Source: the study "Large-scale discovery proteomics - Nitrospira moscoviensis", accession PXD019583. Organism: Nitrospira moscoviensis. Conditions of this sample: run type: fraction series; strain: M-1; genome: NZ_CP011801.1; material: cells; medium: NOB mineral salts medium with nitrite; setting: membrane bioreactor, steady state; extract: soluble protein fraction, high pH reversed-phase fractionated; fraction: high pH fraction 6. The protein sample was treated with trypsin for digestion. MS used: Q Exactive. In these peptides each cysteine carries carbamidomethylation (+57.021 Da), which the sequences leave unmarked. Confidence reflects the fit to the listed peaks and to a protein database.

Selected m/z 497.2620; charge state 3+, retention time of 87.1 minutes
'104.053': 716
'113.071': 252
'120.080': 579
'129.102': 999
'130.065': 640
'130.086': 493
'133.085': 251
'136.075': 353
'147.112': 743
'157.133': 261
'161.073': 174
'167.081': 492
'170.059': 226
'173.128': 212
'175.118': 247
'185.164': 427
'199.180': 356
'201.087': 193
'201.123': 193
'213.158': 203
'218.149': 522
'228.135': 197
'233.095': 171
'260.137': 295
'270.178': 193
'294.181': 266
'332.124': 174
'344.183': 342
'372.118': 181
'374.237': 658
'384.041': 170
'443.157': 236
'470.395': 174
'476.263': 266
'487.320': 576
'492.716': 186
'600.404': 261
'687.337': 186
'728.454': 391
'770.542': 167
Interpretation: EMEALGMGALLGVAK
Confidence: good, 90%
Alternative assignments: n/a
Theoretical neutral mass: 1488.7680 Da
Matched intensity: 48%
Cleavages seen: 6 of 14
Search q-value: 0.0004
Species: Nitrospira moscoviensis
Measured neutral mass: 1488.764 Da
Order not shown by the fragments: E1-M7, G8-A9, G12-V13
Peak labels: {"104.053": "imm(M)", "129.102": "y1-H2O", "130.086": "y1-NH3", "147.112": "y1", "201.123": "y2-NH3", "218.149": "y2", "233.095": "a2", "270.178": "internal LGV", "332.124": "internal MEA", "372.118": "b3-H2O", "374.237": "y4", "443.157": "b4-H2O", "487.320": "y5", "600.404": "y6", "728.454": "y8"}